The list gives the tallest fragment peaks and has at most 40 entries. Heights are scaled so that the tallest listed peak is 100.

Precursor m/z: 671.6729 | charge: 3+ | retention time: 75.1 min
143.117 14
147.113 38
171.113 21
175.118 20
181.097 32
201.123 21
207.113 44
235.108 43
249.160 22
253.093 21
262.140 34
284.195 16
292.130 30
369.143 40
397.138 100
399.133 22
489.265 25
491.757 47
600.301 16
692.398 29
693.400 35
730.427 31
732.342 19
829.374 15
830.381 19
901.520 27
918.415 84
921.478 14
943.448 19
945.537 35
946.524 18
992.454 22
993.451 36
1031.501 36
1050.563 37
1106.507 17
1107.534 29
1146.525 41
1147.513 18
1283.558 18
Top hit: KFNQVLHDIGENEGGIDK (90%)
Formula: C87H137N25O30 | Calculated mass: 2011.9963 Da | Error: +0.3 ppm | Bonds covered: 8 of 17 | From protein: 1,4-alpha-glucan branching enzyme (Gbe1, A0A0G2JTB2) | Location: 51-68 | Protein's organism: Rattus norvegicus | Neutral mass: 2011.997 Da | Order not shown by the fragments: K1-L6, G10-E11, N12-E13, G14-I16
Peak labels:
y9: 918.415
b8(2+): 491.757
y11: 1146.525
y1: 147.113
y10: 1031.501
y2: 262.140
b6: 730.427
y5: 489.265
y7: 732.342
y6-18: 600.301

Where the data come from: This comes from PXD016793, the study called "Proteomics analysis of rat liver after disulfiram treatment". Origin (species): Rattus norvegicus. Sample details: strain: Sprague-Dawley; material: liver; treatment: none (standard diet alone); dose: 0 mg/kg body weight; medium: standard diet; time: 12 weeks. The protein sample was treated with trypsin for digestion. Recorded with HCD fragmentation (instrument: Q Exactive).